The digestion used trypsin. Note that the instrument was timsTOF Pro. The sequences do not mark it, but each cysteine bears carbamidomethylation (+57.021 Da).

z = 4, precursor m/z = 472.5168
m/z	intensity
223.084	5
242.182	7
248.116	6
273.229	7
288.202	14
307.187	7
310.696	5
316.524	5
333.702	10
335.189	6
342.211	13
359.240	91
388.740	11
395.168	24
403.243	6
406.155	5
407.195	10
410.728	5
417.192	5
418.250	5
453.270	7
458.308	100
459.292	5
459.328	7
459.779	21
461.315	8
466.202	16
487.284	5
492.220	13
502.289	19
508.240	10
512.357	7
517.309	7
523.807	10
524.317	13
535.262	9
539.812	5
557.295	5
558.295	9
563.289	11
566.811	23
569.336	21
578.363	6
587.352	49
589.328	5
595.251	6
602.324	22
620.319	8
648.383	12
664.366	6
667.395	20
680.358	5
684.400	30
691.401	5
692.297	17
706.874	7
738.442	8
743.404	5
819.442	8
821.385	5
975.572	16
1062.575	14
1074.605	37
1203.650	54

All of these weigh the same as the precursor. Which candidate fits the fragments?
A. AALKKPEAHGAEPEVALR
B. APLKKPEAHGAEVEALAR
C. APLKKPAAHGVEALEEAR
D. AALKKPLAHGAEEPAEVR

Which one? A, AALKKPEAHGAEPEVALR.

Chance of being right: 0.99
Explained peaks: 288.202 is y2 | 359.240 is y3 | 458.308 is y4 | 587.352 is y5 | 684.400 is y6 | 512.357 is b5 | 738.442 is b7 | 502.289 is b10^2 | 335.189 is b10^3 | 1074.605 is b11 | 1203.650 is b12 | 602.324 is b12^2 | 342.211 is y3-NH3 | 569.336 is y5-H2O | 333.702 is y6-H2O^2 | 743.404 is y14-H2O^2 | 706.874 is b14-NH3^2 | 395.168 is int(EAHG) | 492.220 is int(PEAHG)